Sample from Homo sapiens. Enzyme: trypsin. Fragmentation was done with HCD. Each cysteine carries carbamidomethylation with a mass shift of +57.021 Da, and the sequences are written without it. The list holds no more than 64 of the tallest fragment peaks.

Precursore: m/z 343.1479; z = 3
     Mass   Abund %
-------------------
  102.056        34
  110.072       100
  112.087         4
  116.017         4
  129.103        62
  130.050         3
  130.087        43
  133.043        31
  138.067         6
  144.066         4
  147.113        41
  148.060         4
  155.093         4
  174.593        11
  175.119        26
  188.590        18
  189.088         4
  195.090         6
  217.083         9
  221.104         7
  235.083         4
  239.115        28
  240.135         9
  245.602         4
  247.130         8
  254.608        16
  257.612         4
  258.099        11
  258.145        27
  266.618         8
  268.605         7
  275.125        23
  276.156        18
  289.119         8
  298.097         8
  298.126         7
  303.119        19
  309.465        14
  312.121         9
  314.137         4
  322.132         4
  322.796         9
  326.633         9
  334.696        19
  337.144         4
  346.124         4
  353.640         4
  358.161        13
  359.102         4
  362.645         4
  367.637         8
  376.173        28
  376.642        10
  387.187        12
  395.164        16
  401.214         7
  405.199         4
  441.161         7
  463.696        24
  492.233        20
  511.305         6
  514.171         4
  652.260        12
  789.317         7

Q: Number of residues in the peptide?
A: Residues: 8.

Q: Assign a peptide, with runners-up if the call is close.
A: THHCSEEK, probability 99%

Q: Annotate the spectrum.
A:
y1 147.113
y2 276.156
y3 405.199
y4 492.233
y5 652.260
y5++ 326.633
y6 789.317
y6++ 395.164
y7++ 463.696
y7+++ 309.465
b2 239.115
b3 376.173
b3++ 188.590
b4++ 268.605
b5++ 312.121
b6++ 376.642
b7++ 441.161
y1-H2O 129.103
y1-NH3 130.087
y2-H2O 258.145
y3-H2O 387.187
b2-H2O 221.104
b3-H2O 358.161
b5-H2O++ 303.119
b6-H2O++ 367.637
precursor-H2O+++ 337.144
int. SE-CO 189.088
int. SE 217.083
int. HH-CO 247.130
int. HH 275.125
int. HC 298.097
int. SEE 346.124
int. HCSE 514.171
imm. E 102.056
imm. H 110.072
imm. C(cam) 133.043